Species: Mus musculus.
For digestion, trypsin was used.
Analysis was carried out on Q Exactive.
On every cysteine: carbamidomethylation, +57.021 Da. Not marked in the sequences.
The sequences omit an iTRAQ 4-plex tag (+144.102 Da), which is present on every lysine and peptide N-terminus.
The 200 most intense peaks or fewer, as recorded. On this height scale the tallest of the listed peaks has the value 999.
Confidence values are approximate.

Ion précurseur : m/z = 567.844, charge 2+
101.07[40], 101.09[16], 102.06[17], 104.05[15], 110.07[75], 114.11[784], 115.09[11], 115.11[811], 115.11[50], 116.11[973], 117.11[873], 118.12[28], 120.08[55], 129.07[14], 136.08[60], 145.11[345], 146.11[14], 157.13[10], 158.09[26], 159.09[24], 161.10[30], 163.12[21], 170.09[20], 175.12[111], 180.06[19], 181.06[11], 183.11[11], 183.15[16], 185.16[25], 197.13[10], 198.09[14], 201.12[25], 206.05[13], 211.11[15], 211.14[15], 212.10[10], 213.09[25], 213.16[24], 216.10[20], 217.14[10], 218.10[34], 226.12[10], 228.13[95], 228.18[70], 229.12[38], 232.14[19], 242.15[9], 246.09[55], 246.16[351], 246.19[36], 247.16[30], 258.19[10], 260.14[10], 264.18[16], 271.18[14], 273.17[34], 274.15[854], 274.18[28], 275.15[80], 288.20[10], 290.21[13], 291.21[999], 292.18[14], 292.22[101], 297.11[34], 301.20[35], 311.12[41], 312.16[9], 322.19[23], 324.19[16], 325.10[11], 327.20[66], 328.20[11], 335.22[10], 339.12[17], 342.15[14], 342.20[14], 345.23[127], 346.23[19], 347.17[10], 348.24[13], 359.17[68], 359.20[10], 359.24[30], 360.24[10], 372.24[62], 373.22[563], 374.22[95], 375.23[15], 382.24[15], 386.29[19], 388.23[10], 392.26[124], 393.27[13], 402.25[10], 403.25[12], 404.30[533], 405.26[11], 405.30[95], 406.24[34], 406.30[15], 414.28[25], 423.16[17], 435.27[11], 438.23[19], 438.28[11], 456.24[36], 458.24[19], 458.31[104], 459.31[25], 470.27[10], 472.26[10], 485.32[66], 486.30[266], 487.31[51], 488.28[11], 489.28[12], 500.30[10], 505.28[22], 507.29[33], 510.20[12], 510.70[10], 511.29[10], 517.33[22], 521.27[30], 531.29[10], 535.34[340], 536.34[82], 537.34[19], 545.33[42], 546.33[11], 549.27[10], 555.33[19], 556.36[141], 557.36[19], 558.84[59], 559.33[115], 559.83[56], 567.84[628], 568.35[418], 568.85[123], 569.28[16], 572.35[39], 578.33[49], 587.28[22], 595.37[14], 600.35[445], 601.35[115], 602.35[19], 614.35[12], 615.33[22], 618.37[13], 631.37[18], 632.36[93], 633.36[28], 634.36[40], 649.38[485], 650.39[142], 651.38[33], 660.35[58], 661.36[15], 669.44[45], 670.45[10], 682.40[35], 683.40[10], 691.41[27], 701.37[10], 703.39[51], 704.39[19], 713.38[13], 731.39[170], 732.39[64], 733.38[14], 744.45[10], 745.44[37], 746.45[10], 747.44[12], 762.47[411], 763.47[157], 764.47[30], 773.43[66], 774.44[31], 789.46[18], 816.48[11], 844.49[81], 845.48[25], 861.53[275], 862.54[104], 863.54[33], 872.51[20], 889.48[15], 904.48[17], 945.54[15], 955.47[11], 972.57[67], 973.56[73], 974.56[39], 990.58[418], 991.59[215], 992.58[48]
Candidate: EVLNMLK
Estimated probability: 0.99
PTMs: only the fixed ones | Calculated mass: 1133.6722 Da | Intensity explained: 78% | Protein match: Golgi apparatus protein 1 (Glg1, Q61543) | Location: 1045-1051 | Observed mass: 1133.673 Da
Assignments: imm(E) = 102.06, imm(M) = 104.05, reporter ion = 114.11, reporter ion = 115.11, reporter ion = 115.11, reporter ion = 116.11, reporter ion = 117.11, reporter ion isotope = 118.12, intact tag = 145.11, intact tag isotope = 146.11, int VL-CO = 185.16, int VL = 213.16, int NM-CO = 218.10, int LN = 228.13, int NM = 246.09, a1 = 246.16, a1 isotope = 247.16, b1 = 274.15, y1-NH3 = 274.18, b1 isotope = 275.15, y1 = 291.21, y1 isotope = 292.22, int VLN = 327.20, int VLN isotope = 328.20, a2 = 345.23, a2 isotope = 346.23, int LNM = 359.17, b2 = 373.22, b2 isotope = 374.22, b2 2nd isotope = 375.23, y2-H2O = 386.29, y2 = 404.30, y2 isotope = 405.30, y2 2nd isotope = 406.30, int VLNM = 458.24, a3 = 458.31, a3 isotope = 459.31, int LNML = 472.26, b3 = 486.30, b3 isotope = 487.31, y3-H2O = 517.33, y3 = 535.34, y3 isotope = 536.34, y3 2nd isotope = 537.34, precursor-H2O++ = 558.84, precursor-NH3++ = 559.33, precursor-NH3++ isotope = 559.83, precursor++ = 567.84, precursor++ isotope = 568.35, precursor++ 2nd isotope = 568.85, a4 = 572.35, b4 = 600.35, b4 isotope = 601.35, b4 2nd isotope = 602.35, y4-H2O = 631.37, y4-NH3 = 632.36, y4-NH3 isotope = 633.36, y4 = 649.38, y4 isotope = 650.39, a5 = 703.39, a5 isotope = 704.39, b5-H2O = 713.38, b5 = 731.39, b5 isotope = 732.39, y5-NH3 = 745.44, y5-NH3 isotope = 746.45, y5 = 762.47, y5 isotope = 763.47, y5 2nd isotope = 764.47, y6 = 861.53, y6 isotope = 862.54, y6 2nd isotope = 863.54